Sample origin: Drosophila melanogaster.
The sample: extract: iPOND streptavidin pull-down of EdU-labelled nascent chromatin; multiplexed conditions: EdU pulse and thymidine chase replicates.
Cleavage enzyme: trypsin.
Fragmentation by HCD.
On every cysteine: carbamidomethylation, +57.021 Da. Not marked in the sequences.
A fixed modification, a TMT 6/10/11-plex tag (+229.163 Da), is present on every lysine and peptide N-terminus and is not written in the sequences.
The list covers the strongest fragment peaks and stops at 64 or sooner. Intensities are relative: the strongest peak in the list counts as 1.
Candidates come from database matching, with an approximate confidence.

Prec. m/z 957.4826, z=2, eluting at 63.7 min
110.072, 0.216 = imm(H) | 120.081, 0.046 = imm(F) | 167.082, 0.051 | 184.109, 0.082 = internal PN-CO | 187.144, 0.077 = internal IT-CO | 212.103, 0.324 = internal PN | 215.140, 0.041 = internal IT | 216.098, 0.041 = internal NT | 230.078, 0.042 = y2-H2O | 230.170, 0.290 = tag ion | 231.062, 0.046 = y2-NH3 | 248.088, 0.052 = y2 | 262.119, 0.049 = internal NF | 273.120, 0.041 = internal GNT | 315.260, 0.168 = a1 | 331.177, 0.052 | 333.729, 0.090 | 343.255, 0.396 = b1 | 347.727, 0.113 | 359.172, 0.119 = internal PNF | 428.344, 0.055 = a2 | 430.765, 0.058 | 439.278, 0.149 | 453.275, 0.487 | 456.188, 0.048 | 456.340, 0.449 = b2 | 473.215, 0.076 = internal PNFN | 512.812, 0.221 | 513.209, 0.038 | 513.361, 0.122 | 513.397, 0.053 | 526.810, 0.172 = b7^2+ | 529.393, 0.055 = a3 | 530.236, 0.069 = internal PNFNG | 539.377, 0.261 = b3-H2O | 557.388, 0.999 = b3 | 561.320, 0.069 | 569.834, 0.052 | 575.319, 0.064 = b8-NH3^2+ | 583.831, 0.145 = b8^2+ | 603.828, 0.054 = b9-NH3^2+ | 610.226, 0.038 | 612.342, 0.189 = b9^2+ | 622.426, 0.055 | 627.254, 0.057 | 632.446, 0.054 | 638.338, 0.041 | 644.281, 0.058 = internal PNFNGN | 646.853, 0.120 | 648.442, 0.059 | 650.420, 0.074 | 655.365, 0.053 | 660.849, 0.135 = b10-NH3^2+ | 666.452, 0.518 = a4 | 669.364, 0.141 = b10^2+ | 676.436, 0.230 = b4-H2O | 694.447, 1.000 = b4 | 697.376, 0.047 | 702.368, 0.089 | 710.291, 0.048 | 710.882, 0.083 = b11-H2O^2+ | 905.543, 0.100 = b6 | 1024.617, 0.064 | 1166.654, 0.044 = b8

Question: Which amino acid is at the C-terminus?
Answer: D = aspartate.

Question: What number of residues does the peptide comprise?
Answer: Number of residues: 15.

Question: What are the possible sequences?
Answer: IITHPNFNGNTLDND, 0.99

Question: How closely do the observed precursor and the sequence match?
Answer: Calculated m/z 957.4814 implies an error of +1.3 ppm.

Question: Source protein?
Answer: Trypsin (P00761, Sus scrofa), residues 78 to 92.

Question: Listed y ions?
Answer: y2.

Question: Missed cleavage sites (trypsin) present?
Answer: Count: 0.